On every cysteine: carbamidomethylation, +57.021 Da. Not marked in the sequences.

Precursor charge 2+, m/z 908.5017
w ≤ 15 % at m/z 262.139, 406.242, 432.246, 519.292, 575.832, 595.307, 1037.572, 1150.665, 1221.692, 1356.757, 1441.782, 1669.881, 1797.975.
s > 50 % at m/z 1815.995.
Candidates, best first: {"RIINEPTAAALAYGLDK": "possible", "RIINEPTAAAIAYGLDK": "possible"}
Mass alone cannot separate the I and L versions.
Fragment matches (best match):
y2	262.139
y4	432.246
y5	595.307
b10	1037.572
b10^2+	519.292
b11	1150.665
b11^2+	575.832
b12	1221.692
b14	1441.782
b16	1669.881
p	1815.995

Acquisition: Proteolysis was carried out with trypsin. Measurements were performed with Orbitrap Fusion Lumos as the instrument. Multiply charged fragments may be listed at their singly charged m/z, since the data were charge-deconvoluted.